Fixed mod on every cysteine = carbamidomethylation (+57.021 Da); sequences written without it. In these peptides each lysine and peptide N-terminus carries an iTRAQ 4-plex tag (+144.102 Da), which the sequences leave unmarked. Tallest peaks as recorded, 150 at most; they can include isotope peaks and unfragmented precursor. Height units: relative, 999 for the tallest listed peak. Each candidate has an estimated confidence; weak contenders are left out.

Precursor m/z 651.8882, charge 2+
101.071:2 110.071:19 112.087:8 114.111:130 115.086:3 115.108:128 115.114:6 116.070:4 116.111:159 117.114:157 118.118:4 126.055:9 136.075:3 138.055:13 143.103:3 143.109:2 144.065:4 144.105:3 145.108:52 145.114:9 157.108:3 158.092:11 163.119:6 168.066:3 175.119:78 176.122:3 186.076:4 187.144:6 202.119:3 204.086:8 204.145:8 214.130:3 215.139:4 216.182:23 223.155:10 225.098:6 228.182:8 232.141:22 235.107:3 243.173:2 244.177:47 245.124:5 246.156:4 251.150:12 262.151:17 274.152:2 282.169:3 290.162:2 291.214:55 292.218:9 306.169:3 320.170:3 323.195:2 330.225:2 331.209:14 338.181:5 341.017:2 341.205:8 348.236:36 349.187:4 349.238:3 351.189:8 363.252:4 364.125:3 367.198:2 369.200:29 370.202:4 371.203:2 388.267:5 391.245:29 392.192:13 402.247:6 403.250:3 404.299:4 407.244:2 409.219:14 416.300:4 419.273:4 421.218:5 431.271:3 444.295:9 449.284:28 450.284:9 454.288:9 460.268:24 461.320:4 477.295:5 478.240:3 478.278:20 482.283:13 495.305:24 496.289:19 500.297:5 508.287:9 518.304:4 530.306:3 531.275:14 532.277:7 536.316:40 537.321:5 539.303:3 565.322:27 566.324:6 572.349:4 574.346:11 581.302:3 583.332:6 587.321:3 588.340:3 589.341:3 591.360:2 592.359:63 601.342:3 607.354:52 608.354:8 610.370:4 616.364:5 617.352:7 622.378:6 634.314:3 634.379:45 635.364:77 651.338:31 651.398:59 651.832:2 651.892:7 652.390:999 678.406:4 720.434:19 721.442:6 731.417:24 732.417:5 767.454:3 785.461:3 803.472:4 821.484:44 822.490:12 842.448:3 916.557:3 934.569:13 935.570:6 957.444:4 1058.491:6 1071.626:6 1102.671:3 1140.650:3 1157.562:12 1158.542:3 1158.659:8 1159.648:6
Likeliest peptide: SHLTIASTGK 0.90
Elemental formula: C51[13C]6H99N15[15N]2O17
Monoisotopic mass: 1301.7547 Da
Precursor error: +5.5 ppm
Explained intensity: 37%
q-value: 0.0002
Organism: Mus musculus
Assigned peaks: 110.071 H immonium, 114.111 reporter, 115.108 reporter, 115.114 reporter, 116.111 reporter, 117.114 reporter, 118.118 reporter isotope, 145.108 intact tag, 204.145 a1, 232.141 b1, 291.214 y1, 292.218 y1 isotope, 330.225 y2-H2O, 331.209 y2-NH3, 341.205 a2, 348.236 y2, 349.238 y2 isotope, 351.189 b2-H2O, 369.200 b2, 370.202 b2 isotope, 431.271 y3-H2O, 449.284 y3, 450.284 y3 isotope, 454.288 a3, 482.283 b3, 518.304 y4-H2O, 536.316 y4, 537.321 y4 isotope, 565.322 b4-H2O, 566.324 b4-H2O isotope, 583.332 b4, 589.341 y5-H2O, 607.354 y5, 608.354 y5 isotope, 678.406 b5-H2O, 720.434 y6, 721.442 y6 isotope, 767.454 b6, 803.472 y7-H2O, 821.484 y7, 822.490 y7 isotope, 916.557 y8-H2O, 934.569 y8, 935.570 y8 isotope, 1071.626 y9

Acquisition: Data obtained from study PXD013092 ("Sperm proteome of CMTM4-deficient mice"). Organism(s): Mus musculus. Sample conditions: material: sperm; itraq mix: Cmtm4 knockout and wild type. The sample was digested using trypsin. Measured on Q Exactive.